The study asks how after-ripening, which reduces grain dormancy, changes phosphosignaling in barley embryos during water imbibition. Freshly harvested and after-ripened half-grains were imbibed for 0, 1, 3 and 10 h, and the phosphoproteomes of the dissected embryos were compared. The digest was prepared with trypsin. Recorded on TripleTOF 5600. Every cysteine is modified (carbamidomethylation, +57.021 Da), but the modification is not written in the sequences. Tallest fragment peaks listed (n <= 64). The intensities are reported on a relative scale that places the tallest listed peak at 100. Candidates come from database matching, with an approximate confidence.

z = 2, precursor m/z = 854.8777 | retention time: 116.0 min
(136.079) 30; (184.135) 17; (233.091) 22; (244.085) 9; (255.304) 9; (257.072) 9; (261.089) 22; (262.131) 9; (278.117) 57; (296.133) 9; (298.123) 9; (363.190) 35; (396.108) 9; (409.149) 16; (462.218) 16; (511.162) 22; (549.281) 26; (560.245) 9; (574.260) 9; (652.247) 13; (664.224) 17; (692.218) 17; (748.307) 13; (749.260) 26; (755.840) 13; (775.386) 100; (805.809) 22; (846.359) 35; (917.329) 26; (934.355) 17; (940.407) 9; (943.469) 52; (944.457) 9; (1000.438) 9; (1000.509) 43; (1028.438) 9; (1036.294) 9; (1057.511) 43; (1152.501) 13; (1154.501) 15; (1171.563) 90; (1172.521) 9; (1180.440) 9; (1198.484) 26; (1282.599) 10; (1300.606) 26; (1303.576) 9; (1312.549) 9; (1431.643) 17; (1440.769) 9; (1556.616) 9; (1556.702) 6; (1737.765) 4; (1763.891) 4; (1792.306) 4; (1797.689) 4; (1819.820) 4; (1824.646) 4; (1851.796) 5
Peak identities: {"261.089": "b2-NH3", "278.117": "b2", "363.190": "y3", "409.149": "b3", "549.281": "y5", "652.247": "b5", "749.260": "b7-NH3", "775.386": "y7", "846.359": "precursor-NH3(2+)", "917.329": "b9-NH3", "934.355": "b9", "943.469": "y9", "1000.509": "y10", "1057.511": "y11", "1171.563": "y12", "1282.599": "y13-H2O", "1300.606": "y13", "1431.643": "y14"}
ID: YNMENGGPAPESVTDK [confident, 99%]
PTMs: none; Molecular formula: C71H109N19O28S; Calculated monoisotopic mass: 1707.7410 Da; Share of listed intensity explained: 59%; Bond coverage: 9 of 15; Stretches of unproven order: Y1-N2, P8-A9, P10-E11, S12-V13, T14-K16